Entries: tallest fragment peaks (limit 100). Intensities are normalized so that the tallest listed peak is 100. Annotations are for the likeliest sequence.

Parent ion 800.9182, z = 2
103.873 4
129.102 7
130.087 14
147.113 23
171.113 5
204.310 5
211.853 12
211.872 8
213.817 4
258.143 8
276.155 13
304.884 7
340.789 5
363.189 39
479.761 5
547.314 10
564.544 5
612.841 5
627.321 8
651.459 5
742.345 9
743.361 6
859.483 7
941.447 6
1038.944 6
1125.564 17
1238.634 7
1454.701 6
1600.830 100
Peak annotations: 147.113 [y1], 276.155 [y2], 363.189 [y3], 547.314 [y5], 859.483 [y9], 627.321 [b6], 742.345 [b7], 941.447 [b10], 1125.564 [b12], 1238.634 [b13], 1454.701 [b15], 129.102 [y1-H2O], 130.087 [y1-NH3], 258.143 [y2-H2O], 1600.830 [precursor], 171.113 [internal GL]
Best hit: INRAGDDAAGLAISEK, 99%
Modifications: none
Intensity explained: 78%
Bonds covered: 8 of 15
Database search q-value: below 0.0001
Protein match: Flagellin (hag, P02968)
Protein positions: 36-51

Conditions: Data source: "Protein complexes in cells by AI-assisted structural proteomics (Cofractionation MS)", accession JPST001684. The sample analysed here came from Bacillus subtilis subsp. subtilis str. 168. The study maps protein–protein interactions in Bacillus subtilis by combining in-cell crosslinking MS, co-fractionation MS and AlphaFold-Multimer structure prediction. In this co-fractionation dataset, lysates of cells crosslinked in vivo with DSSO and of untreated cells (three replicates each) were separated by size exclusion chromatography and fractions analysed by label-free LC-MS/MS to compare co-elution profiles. Recorded for this sample: strain: 168. enzyme=trypsin. Analysis was carried out on Q Exactive.